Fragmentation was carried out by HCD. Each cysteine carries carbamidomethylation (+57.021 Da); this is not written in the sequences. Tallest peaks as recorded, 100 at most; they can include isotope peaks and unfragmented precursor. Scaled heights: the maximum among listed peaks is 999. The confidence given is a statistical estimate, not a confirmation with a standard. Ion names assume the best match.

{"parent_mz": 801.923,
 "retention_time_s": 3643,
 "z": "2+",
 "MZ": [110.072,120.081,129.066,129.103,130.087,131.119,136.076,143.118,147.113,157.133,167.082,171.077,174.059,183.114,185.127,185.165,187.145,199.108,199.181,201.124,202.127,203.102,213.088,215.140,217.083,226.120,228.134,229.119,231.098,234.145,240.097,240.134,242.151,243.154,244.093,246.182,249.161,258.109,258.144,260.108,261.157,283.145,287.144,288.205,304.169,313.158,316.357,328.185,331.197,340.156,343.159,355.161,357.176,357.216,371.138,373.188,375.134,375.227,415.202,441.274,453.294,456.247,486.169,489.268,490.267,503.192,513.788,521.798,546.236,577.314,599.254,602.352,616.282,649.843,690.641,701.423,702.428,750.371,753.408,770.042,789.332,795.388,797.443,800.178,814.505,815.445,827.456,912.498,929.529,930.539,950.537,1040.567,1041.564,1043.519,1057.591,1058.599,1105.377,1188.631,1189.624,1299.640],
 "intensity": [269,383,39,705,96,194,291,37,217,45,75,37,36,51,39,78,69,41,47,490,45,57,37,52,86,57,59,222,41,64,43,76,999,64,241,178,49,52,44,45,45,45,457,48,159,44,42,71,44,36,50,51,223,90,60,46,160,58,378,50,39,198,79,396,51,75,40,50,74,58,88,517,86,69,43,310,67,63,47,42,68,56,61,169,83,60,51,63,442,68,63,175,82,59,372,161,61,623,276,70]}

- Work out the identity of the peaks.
  m/z 129.103: y1-18
m/z 1188.631: y10
m/z 602.352: y5
m/z 287.144: b2
m/z 929.529: y8
m/z 489.268: y4
m/z 415.202: b3
m/z 1057.591: y9
m/z 701.423: y6
m/z 357.176: QDI internal
m/z 147.113: y1
m/z 456.247: QDIV internal
m/z 246.182: y2
m/z 1040.567: y9-17
m/z 1058.599: y9+i
m/z 375.134: MQD internal
m/z 130.087: y1-17
m/z 357.216: y3-18
m/z 814.505: y7
m/z 1041.564: y9-17+i
m/z 503.192: QMQD internal
m/z 328.185: DIV internal
m/z 649.843: y11-18(2+)
m/z 789.332: b6
m/z 930.539: y8+i
m/z 702.428: y6+i
m/z 912.498: y8-17
m/z 375.227: y3
m/z 490.267: y4+i
m/z 441.274: DIVL internal
m/z 373.188: LQM internal
m/z 174.059: b1

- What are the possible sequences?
  * (+42.01)-MLQMQDIVLNEVK (prob. 90%)

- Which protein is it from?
  DNA polymerase beta (POLB, P06746), residues 155 to 167.

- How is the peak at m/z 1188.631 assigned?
  The peak at m/z 1188.631 is assigned to y10, which represents the last 10 residues (MQDIVLNEVK), charge 1+.

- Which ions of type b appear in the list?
  b1, b2, b3 and b6.

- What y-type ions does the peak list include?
  y1, y2, y3, y4, y5, y6, y7, y8, y9 and y10.